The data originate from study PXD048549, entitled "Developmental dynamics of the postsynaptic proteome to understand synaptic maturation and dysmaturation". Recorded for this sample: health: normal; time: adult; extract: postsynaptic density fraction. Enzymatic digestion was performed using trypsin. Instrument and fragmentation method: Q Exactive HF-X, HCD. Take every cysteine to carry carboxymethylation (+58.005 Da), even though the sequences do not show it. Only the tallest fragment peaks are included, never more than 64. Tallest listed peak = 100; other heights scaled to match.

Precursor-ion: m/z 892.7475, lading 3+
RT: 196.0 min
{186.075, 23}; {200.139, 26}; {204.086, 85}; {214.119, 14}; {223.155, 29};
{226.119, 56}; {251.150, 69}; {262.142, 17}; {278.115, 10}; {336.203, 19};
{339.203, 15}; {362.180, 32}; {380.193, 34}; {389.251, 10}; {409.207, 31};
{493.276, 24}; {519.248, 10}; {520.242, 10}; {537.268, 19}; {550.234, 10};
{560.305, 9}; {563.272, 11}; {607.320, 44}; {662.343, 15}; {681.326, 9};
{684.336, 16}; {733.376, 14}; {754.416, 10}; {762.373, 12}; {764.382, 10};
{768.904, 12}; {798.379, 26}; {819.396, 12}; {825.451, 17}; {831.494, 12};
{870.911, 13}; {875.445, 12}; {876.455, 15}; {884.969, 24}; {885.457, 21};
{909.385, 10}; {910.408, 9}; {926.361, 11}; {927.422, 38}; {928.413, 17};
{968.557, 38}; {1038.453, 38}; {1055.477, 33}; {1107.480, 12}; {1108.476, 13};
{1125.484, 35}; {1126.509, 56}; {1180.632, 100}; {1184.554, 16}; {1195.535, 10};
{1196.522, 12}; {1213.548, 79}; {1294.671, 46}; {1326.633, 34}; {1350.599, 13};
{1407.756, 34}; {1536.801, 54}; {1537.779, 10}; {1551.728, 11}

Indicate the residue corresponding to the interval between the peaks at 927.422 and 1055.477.
Gap: 128.055 | Match: glutamine (Q) | Residue mass: 128.059

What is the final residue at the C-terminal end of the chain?
K = lysine.

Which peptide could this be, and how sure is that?
1) AKPTCTTYNSPQLSAQENFQFDK | very high

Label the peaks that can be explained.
{"y10+": 1213.55, "y9+": 1126.51, "b9+": 1038.45, "y7+": 927.42, "b10+": 1125.48, "y11+": 1326.63, "y8+": 1055.48, "y3+": 409.21, "y6+": 798.38, "b2+": 200.14, "y4+": 537.27, "y2+": 262.14, "y5+": 684.34, "int(PQL)": 339.20, "b10-NH3+": 1108.48, "b12+": 1350.60, "y10-NH3+": 1196.52, "b10-H2O+": 1107.48, "y13+": 1551.73, "y10-H2O+": 1195.54, "y4-NH3+": 520.24}